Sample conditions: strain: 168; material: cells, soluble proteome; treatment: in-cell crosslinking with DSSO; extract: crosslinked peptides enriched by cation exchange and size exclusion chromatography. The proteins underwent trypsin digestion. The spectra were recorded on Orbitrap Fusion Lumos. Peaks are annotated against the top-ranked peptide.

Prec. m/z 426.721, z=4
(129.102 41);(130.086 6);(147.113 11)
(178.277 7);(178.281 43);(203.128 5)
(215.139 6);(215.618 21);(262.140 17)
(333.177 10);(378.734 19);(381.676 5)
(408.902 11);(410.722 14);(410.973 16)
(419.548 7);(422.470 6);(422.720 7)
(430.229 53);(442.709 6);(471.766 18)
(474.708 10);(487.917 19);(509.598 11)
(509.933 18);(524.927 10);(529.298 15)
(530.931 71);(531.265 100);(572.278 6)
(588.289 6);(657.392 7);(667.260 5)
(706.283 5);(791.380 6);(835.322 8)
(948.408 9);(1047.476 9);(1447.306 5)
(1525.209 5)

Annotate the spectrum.
  147.113 y1
  262.140 y2
  333.177 y3
  430.229 y4
  215.618 y4^2
  529.298 y5
  657.392 y6
  378.734 y7^2
  471.766 y9^2
  487.917 y13^3
  530.931 y14^3
  381.676 b6^2
  948.408 b8
  474.708 b8^2
  1047.476 b9
  588.289 b10^2
  129.102 y1-H2O
  130.086 y1-NH3
  215.139 a2
  410.722 precursor-CH4SO^4
  410.973 precursor-CH4SO^4 isotope
  531.265 y14^3 isotope

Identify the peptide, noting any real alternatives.
1) IERDTM(+15.99)GEVKVPADK, probability 99%

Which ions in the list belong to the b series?
b6, b8, b9 and b10.

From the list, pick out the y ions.
y1, y2, y3, y4, y5, y6, y7, y9, y13 and y14.

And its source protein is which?
Fumarate hydratase class II (fumC, P07343), residues 5 to 19.